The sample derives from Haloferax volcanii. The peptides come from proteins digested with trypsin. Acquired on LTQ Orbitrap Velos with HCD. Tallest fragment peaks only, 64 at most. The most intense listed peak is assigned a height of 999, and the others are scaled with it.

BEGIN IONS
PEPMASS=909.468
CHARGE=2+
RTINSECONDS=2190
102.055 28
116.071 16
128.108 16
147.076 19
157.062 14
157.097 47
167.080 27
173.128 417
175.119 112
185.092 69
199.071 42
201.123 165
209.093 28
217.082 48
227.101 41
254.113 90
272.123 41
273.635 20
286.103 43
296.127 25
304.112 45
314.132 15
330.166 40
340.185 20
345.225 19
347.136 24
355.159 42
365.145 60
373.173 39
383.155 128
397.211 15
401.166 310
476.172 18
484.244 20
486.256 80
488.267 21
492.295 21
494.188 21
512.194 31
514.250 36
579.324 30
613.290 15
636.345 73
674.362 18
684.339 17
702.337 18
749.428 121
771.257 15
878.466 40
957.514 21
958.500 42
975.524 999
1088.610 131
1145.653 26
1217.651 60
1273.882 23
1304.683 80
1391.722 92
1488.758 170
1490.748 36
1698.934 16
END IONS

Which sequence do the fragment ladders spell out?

Precursor neutral mass is 1816.921 Da (m/z 909.468, charge state 2+).

y-ion ladder, read starting at the C-terminus, from H2O plus a proton (19.018):
y1 175.119: +156.101 = R
y3 345.225: +170.106 = a gap, perhaps A + V, or G + L/I
y4 492.295: +147.070 = F
y5 579.324: +87.029 = S
y6 636.345: +57.021 = G
y7 749.428: +113.083 = L/I
y8 878.466: +129.038 = E
y9 975.524: +97.058 = P
y10 1088.610: +113.086 = L/I
y11 1217.651: +129.041 = E
y12 1304.683: +87.032 = S
y13 1391.722: +87.039 = S
y14 1488.758: +97.036 = P
MH+ - last y ion: 329.17 = a gap, left open

The b ions, taken from the N-terminus, build up from a proton (1.007):
b2 201.123: +200.116 = a gap, perhaps L/I + S, or T + V
b3 330.166: +129.043 = E
b5 514.250: +184.084 = a gap, perhaps P + S

Partial sequence: (200.116 Da)EPSSELPELGSF(170.106 Da)R. Each L may be isoleucine.

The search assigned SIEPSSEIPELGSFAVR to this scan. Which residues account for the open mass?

SI weighs 200.116, for the gap of 200.116.
AV weighs 170.106, for the gap of 170.106.
Calculated mass 1816.921 Da; observed 1816.921 Da.

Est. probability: 99%
Interpreted peaks:
  175.12 y1
  345.23 y3
  492.30 y4
  579.32 y5
  636.35 y6
  749.43 y7
  878.47 y8
  975.52 y9
  488.27 y9^2
  1088.61 y10
  1217.65 y11
  1304.68 y12
  1391.72 y13
  1488.76 y14
  201.12 b2
  330.17 b3
  514.25 b5
  957.51 y9-H2O
  958.50 y9-NH3
  173.13 a2
  486.26 a5
  157.10 internal PS-CO
  167.08 internal PS-H2O
  185.09 internal PS
  199.07 internal SE-H2O
  209.09 internal EP-H2O
  217.08 internal SE
  227.10 internal EP
  254.11 internal PSS-H2O
  272.12 internal PSS
  286.10 internal SSE-H2O
  304.11 internal SSE
  314.13 internal EPS
  340.19 internal IEP
  401.17 internal EPSS
  102.06 E immonium